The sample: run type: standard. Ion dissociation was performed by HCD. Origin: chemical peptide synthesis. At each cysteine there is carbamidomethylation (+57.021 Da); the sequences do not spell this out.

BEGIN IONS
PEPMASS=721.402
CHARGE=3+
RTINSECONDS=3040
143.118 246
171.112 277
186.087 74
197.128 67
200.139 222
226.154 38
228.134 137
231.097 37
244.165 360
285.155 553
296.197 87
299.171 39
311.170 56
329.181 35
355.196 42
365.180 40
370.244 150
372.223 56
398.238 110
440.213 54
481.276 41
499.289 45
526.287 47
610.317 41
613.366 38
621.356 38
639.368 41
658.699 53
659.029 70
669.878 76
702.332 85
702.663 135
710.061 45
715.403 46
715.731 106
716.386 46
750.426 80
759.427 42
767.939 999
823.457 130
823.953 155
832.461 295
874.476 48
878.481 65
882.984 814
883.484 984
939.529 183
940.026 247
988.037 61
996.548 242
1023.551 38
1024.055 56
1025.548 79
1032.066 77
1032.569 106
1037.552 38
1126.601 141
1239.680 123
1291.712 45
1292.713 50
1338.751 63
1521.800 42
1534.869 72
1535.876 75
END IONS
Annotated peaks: y2 = 244.17; y3 = 372.22; y5 = 613.37; y6 = 750.43; y7 = 878.48; y8 = 1025.55; y9 = 1126.60; y10 = 1239.68; y11 = 1338.75; y11²⁺ = 669.88; y13 = 1534.87; y13²⁺ = 767.94; y14²⁺ = 832.46; y15²⁺ = 882.98; y16²⁺ = 939.53; y17²⁺ = 996.55; y18²⁺ = 1032.07; b2 = 171.11; b3 = 285.16; b4 = 398.24; b5 = 499.29; y2-H2O = 226.15; y3-NH3 = 355.20; y13-NH3²⁺ = 759.43; y14-H2O²⁺ = 823.46; y14-NH3²⁺ = 823.95; y15-NH3²⁺ = 874.48; y17-NH3²⁺ = 988.04; y18-NH3²⁺ = 1023.55; b5-H2O = 481.28; b6-H2O = 610.32; a2 = 143.12; a4 = 370.24; p-H2O³⁺ = 715.40; p-NH3³⁺ = 715.73; internal-AN = 186.09; internal-PV = 197.13; internal-NL-CO = 200.14; internal-NL = 228.13; internal-TE = 231.10; internal-PVV = 296.20; internal-ANL = 299.17; internal-NLT-H2O = 311.17; internal-NLT = 329.18; y15²⁺ iso1 = 883.48; y16²⁺ iso1 = 940.03; y18-NH3²⁺ iso1 = 1024.06; y18²⁺ iso1 = 1032.57; y13 iso1 = 1535.88
Rank 1: VANLTEPVVLTFQHQLQPK - 0.99
Modified residues: none
Molecular formula: C99H160N26O28
Calculated mass: 2161.1895 Da
Precursor neutral mass: 2161.184 Da